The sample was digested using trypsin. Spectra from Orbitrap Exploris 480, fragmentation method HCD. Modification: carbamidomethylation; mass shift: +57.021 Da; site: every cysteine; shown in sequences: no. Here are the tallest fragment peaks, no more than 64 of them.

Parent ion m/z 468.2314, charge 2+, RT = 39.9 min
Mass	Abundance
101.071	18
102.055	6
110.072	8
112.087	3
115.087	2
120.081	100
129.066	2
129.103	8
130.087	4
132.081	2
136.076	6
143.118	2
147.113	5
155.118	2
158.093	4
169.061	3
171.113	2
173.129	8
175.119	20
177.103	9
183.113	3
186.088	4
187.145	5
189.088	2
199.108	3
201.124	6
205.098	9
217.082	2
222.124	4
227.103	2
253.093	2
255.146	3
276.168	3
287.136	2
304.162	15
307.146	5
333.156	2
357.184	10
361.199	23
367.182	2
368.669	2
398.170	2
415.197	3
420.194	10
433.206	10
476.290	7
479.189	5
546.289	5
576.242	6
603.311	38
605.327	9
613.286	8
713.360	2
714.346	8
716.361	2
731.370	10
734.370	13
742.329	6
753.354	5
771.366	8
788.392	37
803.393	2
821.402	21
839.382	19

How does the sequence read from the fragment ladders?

For precursor m/z 468.2314 and charge 2+: neutral mass 934.448 Da.

Here is the y series, read from the C-terminus and starting from water plus a proton (19.018):
y1 175.119: +156.101 = R
y2 304.162: +129.043 = E
y3 433.206: +129.044 = E
y4 546.289: +113.083 = L/I
y5 603.311: +57.022 = G
y6 731.370: +128.059 = Q
y7 788.392: +57.022 = G
Remaining mass between the last y ion and MH+: 147.06 = F

From a start of one proton (1.007), the b ions read from the N-terminal end:
b2 205.098: +204.091 = tentatively F + G, order unknown
b3 333.156: +128.058 = Q

Peptide: FGQGLEER | calculated mass: 934.451 Da. Note that the steps do not separate L from I.

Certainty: 0.99
Interpreted peaks: 175.119 = y1, 304.162 = y2, 433.206 = y3, 546.289 = y4, 603.311 = y5, 731.370 = y6, 788.392 = y7, 205.098 = b2, 333.156 = b3, 158.093 = y1-17, 287.136 = y2-17, 415.197 = y3-18, 713.360 = y6-18, 714.346 = y6-17, 357.184 = y6-18^2, 771.366 = y7-17, 177.103 = a2, 143.118 = internal GL-28, 171.113 = internal GL, 186.088 = internal GQ, 101.071 = immonium Q, 102.055 = immonium E, 112.087 = immonium R-17, 120.081 = immonium F